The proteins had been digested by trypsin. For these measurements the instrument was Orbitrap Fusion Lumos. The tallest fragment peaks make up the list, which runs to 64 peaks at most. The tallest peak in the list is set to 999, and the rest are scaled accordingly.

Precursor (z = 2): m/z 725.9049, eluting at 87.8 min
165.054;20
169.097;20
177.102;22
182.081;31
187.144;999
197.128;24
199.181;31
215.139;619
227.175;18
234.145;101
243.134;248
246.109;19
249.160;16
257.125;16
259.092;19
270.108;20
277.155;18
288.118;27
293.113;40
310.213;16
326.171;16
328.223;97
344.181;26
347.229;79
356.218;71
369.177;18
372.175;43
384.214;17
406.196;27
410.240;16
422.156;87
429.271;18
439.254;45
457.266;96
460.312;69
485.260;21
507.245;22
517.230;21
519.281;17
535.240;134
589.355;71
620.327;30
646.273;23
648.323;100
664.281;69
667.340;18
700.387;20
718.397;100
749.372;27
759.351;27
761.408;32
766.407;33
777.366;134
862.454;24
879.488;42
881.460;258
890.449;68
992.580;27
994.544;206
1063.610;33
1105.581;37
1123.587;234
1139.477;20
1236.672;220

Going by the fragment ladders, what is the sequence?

Charge 2+ and m/z 725.9049 put the neutral mass of the precursor at 1449.795 Da.

y fragments, read from the C-terminus, starting with one water and one proton (19.018):
y2 234.145: +215.127 = perhaps K + S (order unknown)
y3 347.229: +113.084 = L/I
y4 460.312: +113.083 = L/I
y5 589.355: +129.043 = E
y6 718.397: +129.042 = E
y7 881.460: +163.063 = Y
y8 994.544: +113.084 = L/I
y9 1123.587: +129.043 = E
y10 1236.672: +113.085 = L/I
MH+ exceeds the last y ion by 214.13, corresponding to perhaps L/I + T (order unknown)

b fragments, read from the N-terminus, starting with one proton (1.007):
b2 215.139: +214.132 = perhaps L/I + T (order unknown)
b3 328.223: +113.084 = L/I
b4 457.266: +129.043 = E
b(n) 862.454: +405.188 = a gap (residues unknown)

These steps get as far as <214.132>LELYEELL<215.127>, leaving the gaps open. I and L are not distinguished.

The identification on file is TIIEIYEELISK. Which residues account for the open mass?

TI weighs 214.132, for the gap of 214.132.
SK weighs 215.127, for the gap of 215.127.
Whole peptide: calculated 1449.797 Da, measured 1449.795.

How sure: 99%
Assignments: a2 (187.14) | b2-H2O (197.13) | int. II-CO (199.18) | b2 (215.14) | int. II (227.18) | y2 (234.15) | int. IE (243.13) | int. IY-CO (249.16) | int. EE (259.09) | int. IY (277.16) | int. YE (293.11) | b3-H2O (310.21) | b3 (328.22) | y3 (347.23) | int. IIE (356.22) | int. EEL (372.18) | int. EIY (406.20) | int. YEE (422.16) | a4 (429.27) | b4-H2O (439.25) | b4 (457.27) | y4 (460.31) | int. EELI (485.26) | int. IEIY (519.28) | int. EIYE (535.24) | y5 (589.36) | y6-H2O (700.39) | y6 (718.40) | b7 (862.45) | y7 (881.46) | y8 (994.54) | y9-H2O (1105.58) | y9 (1123.59) | y10 (1236.67)